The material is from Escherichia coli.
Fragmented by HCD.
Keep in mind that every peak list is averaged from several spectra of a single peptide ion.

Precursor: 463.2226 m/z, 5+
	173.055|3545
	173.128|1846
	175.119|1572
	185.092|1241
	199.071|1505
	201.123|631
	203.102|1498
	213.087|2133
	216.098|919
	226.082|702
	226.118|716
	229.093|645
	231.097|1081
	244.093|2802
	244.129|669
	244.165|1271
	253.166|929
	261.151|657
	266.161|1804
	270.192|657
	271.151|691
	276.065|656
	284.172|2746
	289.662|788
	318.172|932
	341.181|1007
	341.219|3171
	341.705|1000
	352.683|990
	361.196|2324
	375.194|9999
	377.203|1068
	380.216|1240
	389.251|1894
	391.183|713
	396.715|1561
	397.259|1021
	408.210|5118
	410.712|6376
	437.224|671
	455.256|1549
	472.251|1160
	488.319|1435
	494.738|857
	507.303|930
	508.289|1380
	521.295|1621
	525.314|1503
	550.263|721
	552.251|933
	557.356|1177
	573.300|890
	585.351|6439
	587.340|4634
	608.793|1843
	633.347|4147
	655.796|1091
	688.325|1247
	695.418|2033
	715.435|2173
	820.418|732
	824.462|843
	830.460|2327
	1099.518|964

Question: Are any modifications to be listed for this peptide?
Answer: Yes. Modification(s): carbamidomethylation on C13.

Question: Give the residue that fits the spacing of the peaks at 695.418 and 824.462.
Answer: The gap comes to 129.044. The residue that fits is glutamate (E), residue mass 129.043.

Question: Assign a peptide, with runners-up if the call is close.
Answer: RNHIGGNAYTEDC[+57.0215]EGIQIHK
Match confidence: 99%

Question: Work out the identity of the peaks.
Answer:
| m/z | ion |
|---|---|
| 284.17 | y_2 |
| 397.26 | y_3 |
| 525.31 | y_4 |
| 695.42 | y_6 |
| 824.46 | y_7 |
| 1099.52 | y_9 |
| 550.26 | y_9++ |
| 271.15 | b_2 |
| 408.21 | b_3 |
| 521.30 | b_4 |
| 261.15 | b_4++ |
| 289.66 | b_5++ |
| 318.17 | b_6++ |
| 375.19 | b_7++ |
| 820.42 | b_8 |
| 410.71 | b_8++ |
| 266.16 | y_2-H2O |
| 507.30 | y_4-H2O |
| 508.29 | y_4-NH3 |
| 391.18 | b_3-NH3 |
| 655.80 | b_12-H2O++ |
| 380.22 | a_3 |
| 229.09 | int(GGN) |